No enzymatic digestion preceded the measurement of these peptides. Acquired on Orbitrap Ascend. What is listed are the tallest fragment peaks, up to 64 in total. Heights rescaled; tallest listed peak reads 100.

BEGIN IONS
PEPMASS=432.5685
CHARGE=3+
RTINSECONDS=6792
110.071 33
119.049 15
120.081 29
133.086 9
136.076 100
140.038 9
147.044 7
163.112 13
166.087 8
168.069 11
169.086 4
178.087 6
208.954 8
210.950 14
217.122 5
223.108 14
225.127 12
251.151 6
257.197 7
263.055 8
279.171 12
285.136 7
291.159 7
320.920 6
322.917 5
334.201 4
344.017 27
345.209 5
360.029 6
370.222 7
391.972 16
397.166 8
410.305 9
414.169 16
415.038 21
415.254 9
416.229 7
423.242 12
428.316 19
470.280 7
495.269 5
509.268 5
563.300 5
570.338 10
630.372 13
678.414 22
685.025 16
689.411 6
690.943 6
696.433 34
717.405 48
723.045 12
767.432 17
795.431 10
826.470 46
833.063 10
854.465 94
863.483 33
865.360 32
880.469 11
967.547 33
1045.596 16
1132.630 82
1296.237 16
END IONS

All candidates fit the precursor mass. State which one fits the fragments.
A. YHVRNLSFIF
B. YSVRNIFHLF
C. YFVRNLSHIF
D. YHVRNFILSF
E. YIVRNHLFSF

The answer is B. The b and y ions that match come to 4 for A, 8 for B, 6 for C, 2 for D and 2 for E.

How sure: secure, 99%
Ions assigned:
110.07 → imm H
120.08 → imm F
136.08 → imm Y
166.09 → y1
223.11 → a2
279.17 → y2
370.22 → internal VRN
416.23 → y3
509.27 → b8(2+)
563.30 → y4
880.47 → b7
1045.60 → y8
1132.63 → y9